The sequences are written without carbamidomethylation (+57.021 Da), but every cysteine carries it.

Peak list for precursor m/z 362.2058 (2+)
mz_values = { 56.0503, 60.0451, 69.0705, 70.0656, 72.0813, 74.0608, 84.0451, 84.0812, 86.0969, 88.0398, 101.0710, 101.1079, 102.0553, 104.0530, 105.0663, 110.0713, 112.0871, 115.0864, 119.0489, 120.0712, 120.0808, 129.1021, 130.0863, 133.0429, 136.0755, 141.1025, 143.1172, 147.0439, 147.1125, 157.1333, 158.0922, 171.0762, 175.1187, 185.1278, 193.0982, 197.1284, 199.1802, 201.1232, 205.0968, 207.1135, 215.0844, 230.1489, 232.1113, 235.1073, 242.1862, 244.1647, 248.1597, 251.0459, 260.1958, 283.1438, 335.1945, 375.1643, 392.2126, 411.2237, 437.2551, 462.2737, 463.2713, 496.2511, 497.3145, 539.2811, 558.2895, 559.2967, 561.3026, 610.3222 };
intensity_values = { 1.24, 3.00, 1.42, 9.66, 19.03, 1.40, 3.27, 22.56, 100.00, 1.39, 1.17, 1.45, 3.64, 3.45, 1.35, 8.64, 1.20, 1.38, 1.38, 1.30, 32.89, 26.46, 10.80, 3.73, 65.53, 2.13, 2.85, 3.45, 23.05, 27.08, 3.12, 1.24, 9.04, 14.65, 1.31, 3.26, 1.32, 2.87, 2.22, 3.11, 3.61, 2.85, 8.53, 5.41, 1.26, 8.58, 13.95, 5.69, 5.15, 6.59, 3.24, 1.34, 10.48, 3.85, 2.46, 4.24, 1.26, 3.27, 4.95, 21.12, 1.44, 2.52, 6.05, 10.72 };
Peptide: LAFGSTK
Assignment confidence: very strong
Bonds covered: 6 of 6; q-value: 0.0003; Protein match: Mitochondrial-processing peptidase subunit alpha (100120518, A0A7M6W5R0); Position in protein: 122-128; Species: Nasonia vitripennis
Interpreted peaks: 60.0451 -> imm S | 74.0608 -> imm T | 84.0812 -> imm K-NH3 | 86.0969 -> imm L/I | 101.1079 -> imm K | 120.0808 -> imm F | 129.1021 -> y1-H2O | 130.0863 -> y1-NH3 | 147.1125 -> y1 | 157.1333 -> a2 | 185.1278 -> b2 | 205.0968 -> int FG | 230.1489 -> y2-H2O | 248.1597 -> y2 | 335.1945 -> y3 | 392.2126 -> y4 | 539.2811 -> y5 | 610.3222 -> y6

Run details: Biological source: Nasonia vitripennis. Peptides were produced with trypsin as the protease. Mass spectrometer used: Q Exactive HF.